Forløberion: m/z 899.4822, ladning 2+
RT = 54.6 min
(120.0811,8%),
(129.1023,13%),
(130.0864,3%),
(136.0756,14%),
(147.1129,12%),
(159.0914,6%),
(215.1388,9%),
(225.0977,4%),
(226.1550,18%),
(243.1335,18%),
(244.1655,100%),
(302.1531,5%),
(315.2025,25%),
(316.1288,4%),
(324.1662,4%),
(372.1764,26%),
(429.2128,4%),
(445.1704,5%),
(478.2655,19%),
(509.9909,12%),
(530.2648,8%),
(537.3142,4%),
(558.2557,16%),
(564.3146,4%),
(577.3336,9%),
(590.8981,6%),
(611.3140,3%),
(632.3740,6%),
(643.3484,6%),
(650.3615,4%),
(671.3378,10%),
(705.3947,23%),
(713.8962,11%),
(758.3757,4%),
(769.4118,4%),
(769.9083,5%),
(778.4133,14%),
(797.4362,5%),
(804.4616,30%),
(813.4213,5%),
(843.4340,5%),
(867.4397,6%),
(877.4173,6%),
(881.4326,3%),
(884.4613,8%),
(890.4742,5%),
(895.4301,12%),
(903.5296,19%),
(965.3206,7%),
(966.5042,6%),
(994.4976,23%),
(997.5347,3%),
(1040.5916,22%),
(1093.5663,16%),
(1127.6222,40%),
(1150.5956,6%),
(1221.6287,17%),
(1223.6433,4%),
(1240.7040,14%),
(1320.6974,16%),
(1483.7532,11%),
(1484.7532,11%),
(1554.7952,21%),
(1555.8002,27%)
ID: LEEWLSHVVGAVYAPK [0.99]
Mods: none
Calculated monoisotopic mass: 1796.9461 Da
Precursor mass error: +2.1 ppm
Bonds covered: 14 of 15
Protein: BPI fold-containing family B member 3 (BPIFB3, P59826)
Location: 420-435
Species: Homo sapiens
Precursor neutral mass: 1796.950 Da
Residues whose order the peaks leave open: L1-E2
Annotated peaks:
  244.1655 y2
  1127.6222 y11
  804.4616 y8
  1555.8002 b14 13C
  372.1764 b3
  315.2025 y3
  705.3947 y7
  994.4976 b8
  1040.5916 y10
  1554.7952 b14
  903.5296 y9
  478.2655 y4
  243.1335 b2
  226.1550 y2-H2O
  1221.6287 b11
  1320.6974 b12
  1093.5663 b9
  558.2557 b4
  778.4133 y14++
  136.0756 imm(Y)
  1240.7040 y12
  129.1023 y1-H2O
  895.4301 b7
  147.1129 y1
  713.8962 y13++
  1484.7532 b13 13C
  1483.7532 b13
  671.3378 b5
  215.1388 a2
  577.3336 y5
  530.2648 a4
  867.4397 a7
  877.4173 b7-H2O
  159.0914 imm(W)
  966.5042 a8
  1150.5956 b10
  643.3484 a5
  445.1704 EEW internal
  769.9083 y14-NH3++
  890.4742 precursor-H2O++
  758.3757 b6
  769.4118 y14-H2O++
  316.1288 EW internal
  324.1662 SHV internal
  225.0977 SH internal
  429.2128 EWL internal
  564.3146 y11++
  130.0864 y1-NH3
  611.3140 b11++

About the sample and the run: Sampled organism(s): Homo sapiens. Digestion protease: trypsin. Precursor fragmentation: HCD.